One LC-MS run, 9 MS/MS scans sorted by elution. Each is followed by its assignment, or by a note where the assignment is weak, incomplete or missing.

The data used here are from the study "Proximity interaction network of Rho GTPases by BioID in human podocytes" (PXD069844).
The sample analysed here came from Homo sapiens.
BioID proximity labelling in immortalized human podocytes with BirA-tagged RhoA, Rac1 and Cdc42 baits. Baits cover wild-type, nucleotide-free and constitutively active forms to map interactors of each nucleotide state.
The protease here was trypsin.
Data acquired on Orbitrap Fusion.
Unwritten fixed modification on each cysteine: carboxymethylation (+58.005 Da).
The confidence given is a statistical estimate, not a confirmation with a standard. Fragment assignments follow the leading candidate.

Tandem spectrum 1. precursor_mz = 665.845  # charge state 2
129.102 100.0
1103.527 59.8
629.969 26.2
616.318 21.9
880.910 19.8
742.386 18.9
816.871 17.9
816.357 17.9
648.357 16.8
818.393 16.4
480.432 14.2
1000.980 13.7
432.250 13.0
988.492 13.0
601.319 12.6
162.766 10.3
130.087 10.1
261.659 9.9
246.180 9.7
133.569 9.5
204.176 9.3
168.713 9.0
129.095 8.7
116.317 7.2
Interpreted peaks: 129.10 y_1-H2O+; 1103.53 y_10+; 616.32 y_11++; 818.39 y_7+; 432.25 y_4+; 988.49 y_9+; 130.09 y_1-NH3+; 246.18 y_2+
Plausible peptides:
* VKDAVEQQ[Deamidated]GEVK, weak, 55%
* VKDAVEQ[Deamidated]QGEVK, weak, 40%
Localization is not certain.
Source protein: Cell growth-regulating nucleolar protein (LYAR, Q9NX58)
Position in protein: 174-185

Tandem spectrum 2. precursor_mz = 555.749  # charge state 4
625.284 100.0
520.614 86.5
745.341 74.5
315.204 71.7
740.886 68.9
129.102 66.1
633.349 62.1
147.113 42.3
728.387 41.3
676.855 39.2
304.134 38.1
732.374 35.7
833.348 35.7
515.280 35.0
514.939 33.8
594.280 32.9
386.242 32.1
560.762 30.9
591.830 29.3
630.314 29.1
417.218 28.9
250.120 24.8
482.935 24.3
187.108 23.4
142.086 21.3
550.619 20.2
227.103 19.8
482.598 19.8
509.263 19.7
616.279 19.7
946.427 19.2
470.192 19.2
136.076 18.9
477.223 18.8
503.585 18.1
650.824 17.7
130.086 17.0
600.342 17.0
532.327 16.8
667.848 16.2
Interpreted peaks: 625.28 b_11++; 745.34 y_7+; 315.20 y_3+; 129.10 y_1-H2O+; 147.11 y_1+; 304.13 b_2+; 515.28 y_5+; 386.24 y_4+; 560.76 b_10++; 630.31 y_6+; 417.22 b_3+; 616.28 b_11-H2O++; 470.19 int PEGGE; 477.22 y_9-H2O++; 130.09 y_1-NH3+
Plausible peptides:
* [Formyl]-M[Oxidation]KLPEHPEGGEPEDDEAPAK, strong, 85%
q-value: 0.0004
Source protein: Cell growth-regulating nucleolar protein (LYAR, Q9NX58)
Position in protein: 287-306
Order not fixed by the main ion series: M1-K2, P4-G10, P12-E13, P18-A19

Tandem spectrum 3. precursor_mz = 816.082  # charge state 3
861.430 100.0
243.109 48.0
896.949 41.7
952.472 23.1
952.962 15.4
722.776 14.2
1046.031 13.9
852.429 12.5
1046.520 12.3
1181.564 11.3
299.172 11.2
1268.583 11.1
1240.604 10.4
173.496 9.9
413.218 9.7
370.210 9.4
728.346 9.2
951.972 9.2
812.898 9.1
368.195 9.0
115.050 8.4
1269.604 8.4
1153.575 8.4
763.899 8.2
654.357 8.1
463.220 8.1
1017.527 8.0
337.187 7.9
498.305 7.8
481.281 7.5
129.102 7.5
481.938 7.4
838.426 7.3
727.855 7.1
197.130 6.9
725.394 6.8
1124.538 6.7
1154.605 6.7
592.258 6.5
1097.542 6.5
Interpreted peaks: 861.43 y_18++; 243.11 b_3+; 896.95 y_19++; 952.47 y_20-NH3++; 1046.03 y_22++; 852.43 y_18-H2O++; 1181.56 y_12+; 299.17 int GQI; 1268.58 y_13+; 413.22 b_5+; 370.21 int GLQA; 951.97 y_20-H2O++; 812.90 y_17++; 115.05 b_2+; 654.36 b_7+; 463.22 y_5+; 1017.53 y_21++; 129.10 y_1-H2O+; 727.86 y_15++; 725.39 b_8+; 1124.54 y_11+; 592.26 y_6+
Plausible peptides:
* GGQIGLQAPGLSVSGPQGHLESGS[Formyl]GK, weak, 45%
* GGQIGLQAPGLSVSGPQGHLES[Formyl]GSGK, weak, 45%
Localization is not certain.
Source protein: Neuroblast differentiation-associated protein AHNAK (AHNAK, Q09666)
Position in protein: 5630-5655

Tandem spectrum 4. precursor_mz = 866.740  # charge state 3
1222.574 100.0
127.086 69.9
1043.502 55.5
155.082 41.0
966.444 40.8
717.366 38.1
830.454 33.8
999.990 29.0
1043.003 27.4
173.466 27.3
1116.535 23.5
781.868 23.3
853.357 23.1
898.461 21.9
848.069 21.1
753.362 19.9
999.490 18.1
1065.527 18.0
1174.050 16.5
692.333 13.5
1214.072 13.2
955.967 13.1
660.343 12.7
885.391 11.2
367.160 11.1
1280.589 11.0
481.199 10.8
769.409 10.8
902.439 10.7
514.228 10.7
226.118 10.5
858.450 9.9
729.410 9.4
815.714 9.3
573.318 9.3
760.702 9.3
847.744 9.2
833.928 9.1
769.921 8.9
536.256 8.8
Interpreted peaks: 1222.57 y_24++; 127.09 a_2+; 1043.50 y_21++ M+1; 155.08 b_2+; 717.37 y_9+; 830.45 y_10+; 999.99 y_20++ M+1; 1043.00 y_21++; 1116.54 y_22++; 898.46 y_18++; 999.49 y_20++; 1174.05 y_23++; 1214.07 y_24-NH3++; 955.97 y_19++; 660.34 y_8+; 367.16 b_4+; 769.41 y_16++; 514.23 b_5+; 573.32 y_7+; 833.93 y_17++
Plausible peptides:
* GPPDFSSDEEREPT[Formyl]PVLGSGAAAAGR, moderate, 80%

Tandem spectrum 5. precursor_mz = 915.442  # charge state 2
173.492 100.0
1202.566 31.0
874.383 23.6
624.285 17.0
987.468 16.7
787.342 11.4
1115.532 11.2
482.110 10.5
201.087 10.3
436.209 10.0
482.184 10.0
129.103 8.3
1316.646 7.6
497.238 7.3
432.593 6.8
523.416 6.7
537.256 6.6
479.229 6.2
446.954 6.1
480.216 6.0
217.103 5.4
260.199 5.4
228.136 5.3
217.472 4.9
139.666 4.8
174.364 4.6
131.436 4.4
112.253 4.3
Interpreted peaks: 1202.57 y_11+; 874.38 y_8+; 624.29 y_6+; 987.47 y_9+; 787.34 y_7+; 1115.53 y_10+; 201.09 b_2+; 436.21 y_4+; 129.10 y_1-H2O+; 497.24 b_5-H2O+; 537.26 y_5+; 228.14 int LN
Plausible peptides:
* EALNSLSQLSYSTSS[Formyl]SK, very weak, 30%
* EALNSLSQLSYSTSSS[Formyl]K, very weak, 30%
* EALNSLSQLSYSTS[Formyl]SSK, very weak, 30%
Localization is not certain.
Source protein: Ankycorbin (RAI14, Q9P0K7)
Position in protein: 896-912

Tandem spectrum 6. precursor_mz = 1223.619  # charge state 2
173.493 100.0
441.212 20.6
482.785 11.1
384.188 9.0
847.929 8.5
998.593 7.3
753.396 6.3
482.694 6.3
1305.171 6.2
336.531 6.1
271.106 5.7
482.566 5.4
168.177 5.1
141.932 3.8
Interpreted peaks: 441.21 b_5+; 384.19 b_4+; 753.40 b_8+; 271.11 b_3+
Plausible peptides:
* [Formyl]-GGQIGLQAPGLSVSGPQGHLESGSGK, weak, 40%

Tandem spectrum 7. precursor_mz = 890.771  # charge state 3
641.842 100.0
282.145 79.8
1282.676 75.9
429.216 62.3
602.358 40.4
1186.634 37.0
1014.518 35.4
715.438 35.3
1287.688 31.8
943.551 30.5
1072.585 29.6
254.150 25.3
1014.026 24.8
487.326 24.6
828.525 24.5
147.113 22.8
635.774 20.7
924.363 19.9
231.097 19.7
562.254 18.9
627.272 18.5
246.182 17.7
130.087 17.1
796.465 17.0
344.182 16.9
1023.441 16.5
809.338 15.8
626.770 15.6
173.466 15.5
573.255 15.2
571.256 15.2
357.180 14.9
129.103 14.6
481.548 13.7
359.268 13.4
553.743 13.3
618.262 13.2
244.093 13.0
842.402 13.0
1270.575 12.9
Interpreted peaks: 602.36 y_5+; 1186.63 y_10+; 715.44 y_6+; 1287.69 y_11+; 943.55 y_8+; 1072.59 y_9+; 487.33 y_4+; 828.53 y_7+; 147.11 y_1+; 635.77 b_11++; 924.36 b_8-NH3+; 231.10 int TE; 562.25 b_10-H2O++; 627.27 b_11-NH3++; 246.18 y_2+; 130.09 y_1-NH3+; 344.18 int TEL; 1023.44 b_9-NH3+; 809.34 b_7-NH3+; 626.77 b_11-H2O++; 571.26 b_10++; 357.18 int LDQ; 129.10 y_1-H2O+; 359.27 y_3+; 244.09 int NE
Plausible peptides:
* QED[Dehydrated]KDDLDVTELTNEDLLDQLVK, very weak, 25%
* QEDKD[Dehydrated]DLDVTELTNEDLLDQLVK, very weak, 25%
* QEDKDD[Dehydrated]LDVTELTNEDLLDQLVK, very weak, 25%
* QE[Dehydrated]DKDDLDVTELTNEDLLDQLVK, very weak, 10%
Localization is not certain.

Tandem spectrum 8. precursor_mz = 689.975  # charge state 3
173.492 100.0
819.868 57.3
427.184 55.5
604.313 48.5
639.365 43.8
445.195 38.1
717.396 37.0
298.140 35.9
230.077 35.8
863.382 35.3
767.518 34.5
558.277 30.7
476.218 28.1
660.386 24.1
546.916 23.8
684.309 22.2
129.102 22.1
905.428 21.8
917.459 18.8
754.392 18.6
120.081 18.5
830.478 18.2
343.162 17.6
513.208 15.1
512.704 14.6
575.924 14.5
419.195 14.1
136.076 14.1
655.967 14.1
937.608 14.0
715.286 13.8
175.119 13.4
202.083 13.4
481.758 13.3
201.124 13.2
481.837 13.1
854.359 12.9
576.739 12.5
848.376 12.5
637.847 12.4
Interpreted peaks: -
Plausible peptides: unidentified

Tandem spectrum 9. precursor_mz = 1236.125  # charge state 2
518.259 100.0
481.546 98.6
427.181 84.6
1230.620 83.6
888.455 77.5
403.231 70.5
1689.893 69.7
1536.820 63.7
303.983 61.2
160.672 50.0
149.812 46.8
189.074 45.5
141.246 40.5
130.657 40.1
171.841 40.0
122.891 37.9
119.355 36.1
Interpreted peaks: 518.26 y_4+; 427.18 b_4-H2O+; 1230.62 y_11+; 888.46 y_8+; 403.23 y_3+
Plausible peptides:
* VEESVVNQGWITLQEAGIN[Deamidated]LDR, weak, 60%